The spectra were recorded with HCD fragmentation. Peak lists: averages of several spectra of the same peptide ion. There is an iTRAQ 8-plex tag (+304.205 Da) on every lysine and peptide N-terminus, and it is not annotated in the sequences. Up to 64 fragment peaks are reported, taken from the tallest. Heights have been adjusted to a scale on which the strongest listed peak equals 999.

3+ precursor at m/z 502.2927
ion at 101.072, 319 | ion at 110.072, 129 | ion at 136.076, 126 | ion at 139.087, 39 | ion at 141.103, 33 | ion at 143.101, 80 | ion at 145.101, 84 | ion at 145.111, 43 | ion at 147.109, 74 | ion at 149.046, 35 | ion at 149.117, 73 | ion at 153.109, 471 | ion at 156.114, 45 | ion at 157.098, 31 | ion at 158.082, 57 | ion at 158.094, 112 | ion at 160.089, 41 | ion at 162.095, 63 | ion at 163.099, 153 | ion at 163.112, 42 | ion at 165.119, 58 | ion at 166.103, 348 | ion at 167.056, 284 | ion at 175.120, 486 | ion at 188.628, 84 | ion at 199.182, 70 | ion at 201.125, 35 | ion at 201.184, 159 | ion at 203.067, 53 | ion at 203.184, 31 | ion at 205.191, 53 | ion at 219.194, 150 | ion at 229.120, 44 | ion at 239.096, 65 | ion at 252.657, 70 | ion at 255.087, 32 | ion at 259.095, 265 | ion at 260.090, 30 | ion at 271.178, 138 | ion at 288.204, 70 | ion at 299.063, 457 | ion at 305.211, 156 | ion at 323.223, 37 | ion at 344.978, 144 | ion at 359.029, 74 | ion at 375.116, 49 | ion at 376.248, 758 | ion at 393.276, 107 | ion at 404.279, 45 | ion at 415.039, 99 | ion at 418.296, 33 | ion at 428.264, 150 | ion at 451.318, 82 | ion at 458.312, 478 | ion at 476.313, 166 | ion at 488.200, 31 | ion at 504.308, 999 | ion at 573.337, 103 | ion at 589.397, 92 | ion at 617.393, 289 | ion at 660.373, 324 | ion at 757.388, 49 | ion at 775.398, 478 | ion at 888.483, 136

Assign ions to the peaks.
y1	175.120
y2	288.204
y4	458.312
y5	573.337
y6	660.373
y7	775.398
y8	888.483
b1	376.248
b2	504.308
b3	617.393
y1-17	158.094
y2-17	271.178
y7-18	757.388
a2	476.313
a3	589.397
internal LD-28	201.125
internal DS	203.067
internal LD	229.120
internal SDG	260.090
internal DSDG	375.116
immonium Q	101.072
cleaved tag	305.211

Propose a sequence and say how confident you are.
#1 AQLLDSDGLLR [99%]